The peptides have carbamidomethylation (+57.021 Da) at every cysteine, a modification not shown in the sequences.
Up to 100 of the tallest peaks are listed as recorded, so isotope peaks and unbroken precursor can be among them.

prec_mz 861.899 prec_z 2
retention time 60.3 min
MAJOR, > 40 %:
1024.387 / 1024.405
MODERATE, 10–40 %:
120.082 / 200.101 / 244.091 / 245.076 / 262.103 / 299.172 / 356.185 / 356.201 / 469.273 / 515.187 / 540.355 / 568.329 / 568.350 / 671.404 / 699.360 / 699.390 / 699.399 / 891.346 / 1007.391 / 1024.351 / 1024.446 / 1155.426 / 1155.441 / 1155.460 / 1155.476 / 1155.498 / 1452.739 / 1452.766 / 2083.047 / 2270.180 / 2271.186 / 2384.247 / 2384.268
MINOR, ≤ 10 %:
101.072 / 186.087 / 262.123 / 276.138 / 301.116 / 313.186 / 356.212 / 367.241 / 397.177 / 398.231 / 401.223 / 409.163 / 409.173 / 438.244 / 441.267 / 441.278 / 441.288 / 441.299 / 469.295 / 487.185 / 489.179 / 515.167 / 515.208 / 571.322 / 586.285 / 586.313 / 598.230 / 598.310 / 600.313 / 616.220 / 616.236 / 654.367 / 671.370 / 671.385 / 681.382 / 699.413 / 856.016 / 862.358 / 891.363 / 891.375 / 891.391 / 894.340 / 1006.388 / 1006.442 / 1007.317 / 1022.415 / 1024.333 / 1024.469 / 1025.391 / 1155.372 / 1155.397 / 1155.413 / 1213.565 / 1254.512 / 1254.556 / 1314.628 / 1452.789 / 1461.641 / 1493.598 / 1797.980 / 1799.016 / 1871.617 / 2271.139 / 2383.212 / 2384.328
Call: GIQGIVMPGCAETFQD (confidence 90%)
Formula: C73H115N19O25S2; Calculated mass: 1721.7753 Da; Backbone bonds with an ion: 7 of 15; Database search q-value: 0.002
Peaks accounted for: 101.072 imm(Q) | 120.082 imm(F) | 244.091 y2-H2O | 245.076 y2-NH3 | 262.103 y2 | 299.172 b3 | 401.223 int. GIVM | 409.173 y3 | 469.273 b5 | 540.355 a6 | 568.350 b6 | 616.236 int. PGCAET | 681.382 b7-H2O | 699.390 b7 | 1006.388 y9-H2O | 1007.391 y9-NH3 | 1024.405 y9 | 1155.441 y10 | 1213.565 b12 | 1254.512 y11 | 1314.628 b13

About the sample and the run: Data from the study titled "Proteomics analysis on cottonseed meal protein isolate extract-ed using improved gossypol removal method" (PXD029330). Sampled organism(s): Gossypium hirsutum. The sample: material: cottonseed meal protein isolate; treatment: gossypol removal (phosphoric acid in ethanol). The proteins underwent trypsin digestion. Run on TripleTOF 6600.